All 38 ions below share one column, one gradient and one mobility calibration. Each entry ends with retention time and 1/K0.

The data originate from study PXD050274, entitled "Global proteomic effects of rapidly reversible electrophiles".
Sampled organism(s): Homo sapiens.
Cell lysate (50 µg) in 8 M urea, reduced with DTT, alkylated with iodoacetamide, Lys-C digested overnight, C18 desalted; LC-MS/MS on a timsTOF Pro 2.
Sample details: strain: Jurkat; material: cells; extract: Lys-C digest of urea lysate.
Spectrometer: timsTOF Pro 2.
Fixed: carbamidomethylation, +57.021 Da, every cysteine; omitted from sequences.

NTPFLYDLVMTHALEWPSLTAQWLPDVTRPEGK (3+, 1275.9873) RT 55.8 min; 1/K0 = 1.216
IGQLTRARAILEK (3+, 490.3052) RT 24.7 min; 1/K0 = 0.790
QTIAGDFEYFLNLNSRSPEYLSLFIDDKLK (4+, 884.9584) RT 53.7 min; 1/K0 = 1.055
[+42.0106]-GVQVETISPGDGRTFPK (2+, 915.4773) RT 32.6 min; 1/K0 = 1.127
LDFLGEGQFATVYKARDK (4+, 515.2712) RT 35.1 min; 1/K0 = 0.780
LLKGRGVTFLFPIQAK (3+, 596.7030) RT 36.1 min; 1/K0 = 0.904
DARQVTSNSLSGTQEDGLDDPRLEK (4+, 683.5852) RT 26.8 min; 1/K0 = 0.914
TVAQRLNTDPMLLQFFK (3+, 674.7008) RT 43.4 min; 1/K0 = 0.910
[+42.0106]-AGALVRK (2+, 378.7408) RT 21.9 min; 1/K0 = 0.716
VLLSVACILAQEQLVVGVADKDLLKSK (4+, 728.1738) RT 51.5 min; 1/K0 = 0.934
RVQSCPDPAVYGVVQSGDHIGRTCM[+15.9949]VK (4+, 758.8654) RT 26.6 min; 1/K0 = 0.972
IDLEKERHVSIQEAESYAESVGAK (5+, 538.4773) RT 33.4 min; 1/K0 = 0.801
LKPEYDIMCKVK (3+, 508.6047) RT 26.1 min; 1/K0 = 0.791
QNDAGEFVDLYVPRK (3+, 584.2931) RT 41.4 min; 1/K0 = 0.844
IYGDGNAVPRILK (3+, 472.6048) RT 29.4 min; 1/K0 = 0.801
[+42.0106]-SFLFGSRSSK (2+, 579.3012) RT 37.0 min; 1/K0 = 0.905
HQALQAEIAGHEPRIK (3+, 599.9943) RT 23.5 min; 1/K0 = 0.887
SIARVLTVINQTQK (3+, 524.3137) RT 31.5 min; 1/K0 = 0.770
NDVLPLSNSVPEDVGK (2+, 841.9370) RT 34.2 min; 1/K0 = 1.053
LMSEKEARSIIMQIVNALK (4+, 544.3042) RT 51.5 min; 1/K0 = 0.809
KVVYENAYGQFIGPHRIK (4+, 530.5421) RT 27.5 min; 1/K0 = 0.782
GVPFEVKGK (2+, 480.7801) RT 22.6 min; 1/K0 = 0.820
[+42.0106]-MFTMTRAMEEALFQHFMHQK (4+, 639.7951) RT 52.0 min; 1/K0 = 0.811
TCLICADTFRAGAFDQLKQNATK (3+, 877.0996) RT 34.6 min; 1/K0 = 1.063
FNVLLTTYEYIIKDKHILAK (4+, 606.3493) RT 44.8 min; 1/K0 = 0.839
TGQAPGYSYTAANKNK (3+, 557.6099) RT 17.9 min; 1/K0 = 0.808
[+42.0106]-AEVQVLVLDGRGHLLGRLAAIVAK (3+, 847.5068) RT 47.4 min; 1/K0 = 1.069
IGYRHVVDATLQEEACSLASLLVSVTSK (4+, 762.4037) RT 52.6 min; 1/K0 = 0.966
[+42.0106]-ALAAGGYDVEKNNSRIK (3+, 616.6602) RT 28.8 min; 1/K0 = 0.884
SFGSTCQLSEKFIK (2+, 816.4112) RT 30.3 min; 1/K0 = 1.100
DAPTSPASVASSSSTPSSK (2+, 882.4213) RT 21.4 min; 1/K0 = 1.026
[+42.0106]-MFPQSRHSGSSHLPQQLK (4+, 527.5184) RT 26.0 min; 1/K0 = 0.820
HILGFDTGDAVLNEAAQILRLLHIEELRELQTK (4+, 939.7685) RT 55.3 min; 1/K0 = 1.115
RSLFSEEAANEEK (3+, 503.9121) RT 23.3 min; 1/K0 = 0.809
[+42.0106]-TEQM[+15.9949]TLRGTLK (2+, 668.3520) RT 24.5 min; 1/K0 = 0.951
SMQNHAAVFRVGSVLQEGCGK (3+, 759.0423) RT 29.5 min; 1/K0 = 0.976
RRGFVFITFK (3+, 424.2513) RT 32.3 min; 1/K0 = 0.739
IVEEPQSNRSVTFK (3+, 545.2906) RT 22.6 min; 1/K0 = 0.803